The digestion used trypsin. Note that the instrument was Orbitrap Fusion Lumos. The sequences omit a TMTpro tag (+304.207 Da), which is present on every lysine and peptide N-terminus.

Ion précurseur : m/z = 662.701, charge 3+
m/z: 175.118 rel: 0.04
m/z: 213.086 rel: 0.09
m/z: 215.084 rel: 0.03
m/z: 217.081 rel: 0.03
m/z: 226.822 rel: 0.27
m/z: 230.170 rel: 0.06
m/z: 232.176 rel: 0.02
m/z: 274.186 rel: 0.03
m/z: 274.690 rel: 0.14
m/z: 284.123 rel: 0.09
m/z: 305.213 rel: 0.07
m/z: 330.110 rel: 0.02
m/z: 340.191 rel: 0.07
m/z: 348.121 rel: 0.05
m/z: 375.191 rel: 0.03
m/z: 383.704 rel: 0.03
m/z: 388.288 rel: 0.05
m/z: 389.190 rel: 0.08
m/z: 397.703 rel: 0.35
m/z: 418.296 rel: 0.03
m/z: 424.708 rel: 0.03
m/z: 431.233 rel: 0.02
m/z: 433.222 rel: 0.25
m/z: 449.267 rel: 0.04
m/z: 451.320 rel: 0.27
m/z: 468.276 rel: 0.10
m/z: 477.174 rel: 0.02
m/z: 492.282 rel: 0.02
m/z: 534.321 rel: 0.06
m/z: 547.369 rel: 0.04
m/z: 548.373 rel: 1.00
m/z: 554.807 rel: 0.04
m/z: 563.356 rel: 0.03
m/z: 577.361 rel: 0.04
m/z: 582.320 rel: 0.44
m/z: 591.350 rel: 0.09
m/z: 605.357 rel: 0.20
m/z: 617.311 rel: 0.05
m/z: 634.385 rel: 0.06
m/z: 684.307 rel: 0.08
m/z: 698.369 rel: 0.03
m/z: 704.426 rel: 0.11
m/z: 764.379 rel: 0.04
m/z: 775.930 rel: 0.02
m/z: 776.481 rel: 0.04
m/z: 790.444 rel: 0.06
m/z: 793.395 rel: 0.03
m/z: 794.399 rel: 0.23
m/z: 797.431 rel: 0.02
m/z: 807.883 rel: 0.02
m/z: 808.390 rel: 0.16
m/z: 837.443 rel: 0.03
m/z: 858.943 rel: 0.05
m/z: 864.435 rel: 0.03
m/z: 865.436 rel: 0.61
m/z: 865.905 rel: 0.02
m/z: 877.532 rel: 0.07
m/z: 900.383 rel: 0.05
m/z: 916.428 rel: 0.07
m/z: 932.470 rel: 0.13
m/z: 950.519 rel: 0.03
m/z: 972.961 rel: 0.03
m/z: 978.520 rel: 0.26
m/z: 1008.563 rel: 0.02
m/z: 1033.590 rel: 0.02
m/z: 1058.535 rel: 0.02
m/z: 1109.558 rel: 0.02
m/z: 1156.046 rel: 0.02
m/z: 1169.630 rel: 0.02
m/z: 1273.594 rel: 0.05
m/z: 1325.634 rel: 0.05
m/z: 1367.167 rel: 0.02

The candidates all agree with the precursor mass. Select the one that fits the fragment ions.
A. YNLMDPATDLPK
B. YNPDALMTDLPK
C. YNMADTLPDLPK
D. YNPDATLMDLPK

Answer: B, YNPDALMTDLPK. b and y ions matched: 9 for A, 13 for B, 7 for C and 9 for D.

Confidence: 99%
Matched peaks: 451.320 = y1 +K | 548.373 = y2 +P | 274.690 = y2^2+ | 776.481 = y4 +DL | 877.532 = y5 +T | 1008.563 = y6 +M | 468.276 = b1 +Y | 582.320 = b2 +N | 794.399 = b4 +PD | 865.436 = b5 +A | 978.520 = b6 +L | 1109.558 = b7 +M | 1325.634 = b9 +TD | 837.443 = a5 | 950.519 = a6 | 213.086 = PD internal | 217.081 = TD internal | 284.123 = PDA internal | 330.110 = MTD-H2O internal | 348.121 = MTD internal | 305.213 = intact tag